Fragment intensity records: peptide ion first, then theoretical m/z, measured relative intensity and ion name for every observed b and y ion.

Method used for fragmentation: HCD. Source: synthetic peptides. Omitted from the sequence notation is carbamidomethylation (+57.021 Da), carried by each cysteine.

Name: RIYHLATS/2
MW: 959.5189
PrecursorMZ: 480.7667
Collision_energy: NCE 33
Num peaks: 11
106.050 1 y1
207.098 10 y2
270.192 2 b2
285.661 57 b4 2+
342.203 34 b5 2+
377.722 20 b6 2+
428.245 4 b7 2+
433.256 18 b3
570.315 100 b4
683.399 11 b5
754.436 7 b6

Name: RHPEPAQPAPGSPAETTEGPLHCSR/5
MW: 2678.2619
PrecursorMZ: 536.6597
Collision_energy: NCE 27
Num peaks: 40
260.635 2 b4 2+
272.809 9 b7 3+
294.167 4 b2
305.159 5 b8 3+
309.161 2 b5 2+
328.839 2 b9 3+
344.680 7 b6 2+
408.709 100 b7 2+
409.207 43 b12 3+
413.703 4 y7 2+
422.182 2 y3
457.236 5 b8 2+
465.237 1 b14 3+
478.224 4 y8 2+
485.561 15 y13 3+
492.754 12 b9 2+
508.251 1 b15 3+
520.263 11 b4
528.748 4 y9 2+
559.241 3 y4
565.930 18 y16 3+
569.791 3 b11 2+
579.272 6 y10 2+
613.307 5 b12 2+
643.793 8 y11 2+
679.312 5 y12 2+
688.353 7 b6
697.352 1 b14 2+
727.838 19 y13 2+
769.377 3 y6
771.354 3 y14 2+
799.865 5 y15 2+
816.411 11 b7
826.399 6 y7
848.391 65 y16 2+
955.441 2 y8
984.501 2 b9
1056.489 1 y9
1157.537 2 y10
1286.579 1 y11

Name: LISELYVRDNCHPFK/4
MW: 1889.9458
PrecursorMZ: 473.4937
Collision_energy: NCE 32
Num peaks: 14
147.113 7 y1
227.175 11 b2
294.181 8 y2
391.234 50 y3
459.200 3 y7 2+
483.575 3 y11 3+
537.251 6 y8 2+
586.785 16 y9 2+
668.317 62 y10 2+
724.859 100 y11 2+
789.380 20 y12 2+
802.366 2 y6
832.896 32 y13 2+
917.393 6 y7

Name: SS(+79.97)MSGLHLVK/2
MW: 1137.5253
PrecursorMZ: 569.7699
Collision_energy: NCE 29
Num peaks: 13
147.113 42 y1
246.181 23 y2
255.038 7 b2
359.265 18 y3
377.235 5 y7 2+
442.755 9 y8 2+
496.324 20 y4
609.408 6 y5
666.430 37 y6
753.462 100 y7
884.502 14 y8
893.359 2 b8
992.427 2 b9

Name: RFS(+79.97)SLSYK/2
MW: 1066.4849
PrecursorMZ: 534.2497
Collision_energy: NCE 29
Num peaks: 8
147.113 100 y1
304.177 17 b2
310.176 67 y2
397.208 39 y3
558.207 7 b4
597.324 22 y5
671.291 23 b5
758.323 19 b6